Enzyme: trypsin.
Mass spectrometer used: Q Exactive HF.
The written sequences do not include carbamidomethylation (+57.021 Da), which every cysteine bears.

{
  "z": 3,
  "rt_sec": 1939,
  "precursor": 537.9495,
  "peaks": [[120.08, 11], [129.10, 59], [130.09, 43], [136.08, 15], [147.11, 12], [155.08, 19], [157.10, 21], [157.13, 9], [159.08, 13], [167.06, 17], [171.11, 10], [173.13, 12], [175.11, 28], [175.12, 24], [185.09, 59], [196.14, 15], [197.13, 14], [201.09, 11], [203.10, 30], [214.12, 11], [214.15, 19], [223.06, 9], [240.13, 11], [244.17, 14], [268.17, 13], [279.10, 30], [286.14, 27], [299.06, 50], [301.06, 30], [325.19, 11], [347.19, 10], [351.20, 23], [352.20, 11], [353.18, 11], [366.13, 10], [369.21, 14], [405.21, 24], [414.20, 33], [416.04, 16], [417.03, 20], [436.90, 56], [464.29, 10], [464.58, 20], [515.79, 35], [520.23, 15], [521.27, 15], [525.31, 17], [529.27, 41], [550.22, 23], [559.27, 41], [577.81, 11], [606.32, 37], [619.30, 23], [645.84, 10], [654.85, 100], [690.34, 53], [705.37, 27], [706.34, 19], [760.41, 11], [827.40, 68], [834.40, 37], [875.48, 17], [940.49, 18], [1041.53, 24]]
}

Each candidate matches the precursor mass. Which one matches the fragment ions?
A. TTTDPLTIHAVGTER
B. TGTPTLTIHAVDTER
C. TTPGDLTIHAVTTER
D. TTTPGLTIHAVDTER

(D)
Matching b and y ions: 5 for A, 13 for B, 5 for C and 15 for D.

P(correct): 0.99
Fragment assignments:
155.08	PG internal
171.11	GL internal
175.11	a2
175.12	y1
185.09	b2-H2O
203.10	b2
268.17	PGL internal
286.14	b3-H2O
352.20	TIH internal
369.21	TPGL internal
405.21	y3
414.20	y7 2+
436.90	y12 3+
520.23	y4
521.27	y9 2+
577.81	y10 2+
606.32	y11 2+
619.30	y5
645.84	b13-H2O 2+
654.85	b13 2+
690.34	y6
705.37	y13 2+
827.40	y7
940.49	y8
1041.53	y9